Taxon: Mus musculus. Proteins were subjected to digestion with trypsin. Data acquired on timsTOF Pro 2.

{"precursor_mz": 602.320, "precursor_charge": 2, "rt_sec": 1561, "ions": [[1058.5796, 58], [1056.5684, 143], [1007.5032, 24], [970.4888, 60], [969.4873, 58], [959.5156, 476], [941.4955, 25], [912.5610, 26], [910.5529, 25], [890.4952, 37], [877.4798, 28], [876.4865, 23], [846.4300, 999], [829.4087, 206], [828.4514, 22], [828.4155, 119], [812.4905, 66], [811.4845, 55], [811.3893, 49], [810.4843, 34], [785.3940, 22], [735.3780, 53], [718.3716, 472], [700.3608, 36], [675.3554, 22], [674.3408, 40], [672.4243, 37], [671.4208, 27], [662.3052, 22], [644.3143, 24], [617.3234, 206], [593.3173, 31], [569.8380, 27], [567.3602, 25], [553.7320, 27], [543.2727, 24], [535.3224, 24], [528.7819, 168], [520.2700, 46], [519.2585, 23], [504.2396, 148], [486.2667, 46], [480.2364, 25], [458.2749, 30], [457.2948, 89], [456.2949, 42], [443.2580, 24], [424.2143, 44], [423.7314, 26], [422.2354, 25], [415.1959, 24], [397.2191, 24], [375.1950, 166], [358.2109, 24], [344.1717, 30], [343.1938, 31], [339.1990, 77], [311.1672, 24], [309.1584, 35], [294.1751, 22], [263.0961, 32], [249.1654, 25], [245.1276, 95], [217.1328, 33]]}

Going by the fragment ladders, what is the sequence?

For the precursor at m/z 602.320 in charge state 2+, the neutral mass is 1202.625 Da.

y ions, from the C-terminus, starting at water plus a proton (19.018):
y? 375.1950: +356.1772 = a gap, not read here
y? 504.2396: +129.0446 = E
y? 617.3234: +113.0838 = L/I
y? 718.3716: +101.0482 = T
y? 846.4300: +128.0584 = Q
y? 959.5156: +113.0856 = L/I
y? 1056.5684: +97.0528 = P
Gap from the last y ion to MH+: 147.06 = F

b series read N-terminus first; origin at a proton (1.007):
b2 245.1276: +244.1203 = a gap that may be F + P, or L/I + M (this step gives no order)
b3 358.2109: +113.0833 = L/I
b4 486.2667: +128.0558 = Q

Reading, N- to C-terminus: FPLQTLE[356.1772 Da] (unresolved stretches are given as masses). L stands for leucine or isoleucine, which have the same mass.

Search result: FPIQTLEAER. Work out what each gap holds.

356.1772 Da is AER, whose residues add up to 356.181.
Its calculated mass is 1202.630 Da, and the precursor gives 1202.625.

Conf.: confident
Annotated peaks:
* 846.4300 = y7
* 959.5156 = y8
* 718.3716 = y6
* 617.3234 = y5
* 829.4087 = y7-NH3
* 528.7819 = y9^2+
* 375.1950 = y3
* 504.2396 = y4
* 1056.5684 = y9
* 828.4155 = y7-H2O
* 245.1276 = b2
* 339.1990 = internal-PIQ
* 520.2700 = y9-NH3^2+
* 486.2667 = b4
* 700.3608 = y6-H2O
* 217.1328 = a2
* 343.1938 = internal-IQT
* 593.3173 = p-H2O^2+
* 458.2749 = a4
* 941.4955 = y8-H2O
* 358.2109 = b3